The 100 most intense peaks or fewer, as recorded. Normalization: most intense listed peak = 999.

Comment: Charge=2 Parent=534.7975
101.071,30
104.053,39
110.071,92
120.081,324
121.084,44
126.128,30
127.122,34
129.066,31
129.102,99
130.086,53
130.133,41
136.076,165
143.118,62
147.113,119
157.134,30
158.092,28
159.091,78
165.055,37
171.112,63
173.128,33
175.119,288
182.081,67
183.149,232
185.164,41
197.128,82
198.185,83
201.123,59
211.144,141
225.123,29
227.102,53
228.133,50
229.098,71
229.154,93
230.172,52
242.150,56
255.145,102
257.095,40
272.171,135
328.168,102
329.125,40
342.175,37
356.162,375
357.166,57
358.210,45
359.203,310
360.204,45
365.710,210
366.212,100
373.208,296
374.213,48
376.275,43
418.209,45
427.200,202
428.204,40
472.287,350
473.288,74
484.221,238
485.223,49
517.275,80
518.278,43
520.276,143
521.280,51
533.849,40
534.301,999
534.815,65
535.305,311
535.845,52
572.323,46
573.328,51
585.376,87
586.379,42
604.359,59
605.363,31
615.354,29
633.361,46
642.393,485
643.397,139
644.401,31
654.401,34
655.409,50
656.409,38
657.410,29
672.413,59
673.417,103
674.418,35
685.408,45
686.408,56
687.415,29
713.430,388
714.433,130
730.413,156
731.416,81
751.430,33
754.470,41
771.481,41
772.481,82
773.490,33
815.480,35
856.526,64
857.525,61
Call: C(+39.99)LVAGLLSPR - leaning, 75%
What each peak is: 175.119 -> y1, 272.171 -> y2, 359.203 -> y3, 472.287 -> y4, 585.376 -> y5, 642.393 -> y6, 713.430 -> y7, 257.095 -> b2, 356.162 -> b3, 427.200 -> b4, 484.221 -> b5, 158.092 -> y1-NH3, 255.145 -> y2-NH3, 342.175 -> y3-NH3, 229.098 -> a2, 328.168 -> a3, 228.133 -> internal-VAG, 242.150 -> internal-AGL, 357.166 -> b3 13C, 360.204 -> y3 13C, 428.204 -> b4 13C, 473.288 -> y4 13C, 485.223 -> b5 13C, 586.379 -> y5 13C, 643.397 -> y6 13C, 644.401 -> y6 13C2, 714.433 -> y7 13C

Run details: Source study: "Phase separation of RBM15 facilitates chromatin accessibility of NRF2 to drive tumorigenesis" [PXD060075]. The sample comes from Homo sapiens. Sample details: extract: immunoprecipitate, in-gel digest. Proteolysis was carried out with trypsin. Fragmentation: HCD; instrument: Q Exactive.